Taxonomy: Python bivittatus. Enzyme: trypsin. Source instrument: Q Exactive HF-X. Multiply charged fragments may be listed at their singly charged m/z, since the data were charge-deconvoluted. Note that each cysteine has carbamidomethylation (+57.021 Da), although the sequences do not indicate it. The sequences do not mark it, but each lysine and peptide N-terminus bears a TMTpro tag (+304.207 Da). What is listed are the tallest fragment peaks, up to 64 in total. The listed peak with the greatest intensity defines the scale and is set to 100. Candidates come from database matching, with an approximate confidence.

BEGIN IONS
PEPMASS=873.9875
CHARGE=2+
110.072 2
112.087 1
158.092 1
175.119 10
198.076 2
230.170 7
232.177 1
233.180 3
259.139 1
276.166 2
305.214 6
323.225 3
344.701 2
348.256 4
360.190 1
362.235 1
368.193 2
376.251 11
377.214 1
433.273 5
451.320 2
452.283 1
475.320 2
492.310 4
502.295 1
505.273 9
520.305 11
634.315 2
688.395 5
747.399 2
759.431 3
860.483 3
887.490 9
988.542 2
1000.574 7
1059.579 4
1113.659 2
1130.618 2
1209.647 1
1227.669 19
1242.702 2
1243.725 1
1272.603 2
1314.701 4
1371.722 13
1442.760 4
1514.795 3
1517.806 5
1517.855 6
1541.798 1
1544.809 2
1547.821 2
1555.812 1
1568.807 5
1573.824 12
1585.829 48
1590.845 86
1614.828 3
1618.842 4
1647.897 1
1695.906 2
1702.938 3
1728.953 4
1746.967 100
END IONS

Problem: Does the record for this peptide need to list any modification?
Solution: No, none to report.

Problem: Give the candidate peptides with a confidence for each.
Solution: AGSPAAQLLEQTTR
Estimated confidence: firm
Close rivals: none

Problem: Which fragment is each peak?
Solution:
p: 1746.967
y11: 1227.669
y13: 1371.722
b3: 520.305
b1: 376.251
y1: 175.119
y4: 505.273
b7: 887.490
b8: 1000.574
cleaved tag: 305.214
b5: 688.395
b2: 433.273
a1: 348.256
a3: 492.310
y9: 1059.579
y12: 1314.701
b6: 759.431
y7: 860.483
y5: 634.315
b9: 1113.659
b10: 1242.702
y6: 747.399
y8: 988.542
y10: 1130.618
y2: 276.166
PAAQ internal: 368.193
b3-H2O: 502.295
y1-NH3: 158.092
y11-H2O: 1209.647
y3: 377.214
y3-NH3: 360.190
y2-NH3: 259.139
R-NH3 immonium: 112.087

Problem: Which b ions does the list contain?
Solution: b1, b2, b3, b5, b6, b7, b8, b9 and b10.

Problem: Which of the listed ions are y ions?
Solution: y1, y2, y3, y4, y5, y6, y7, y8, y9, y10, y11, y12 and y13.

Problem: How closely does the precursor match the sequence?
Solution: The computed m/z is 873.9871; the error is therefore +0.5 ppm.

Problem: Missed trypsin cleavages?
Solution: Zero.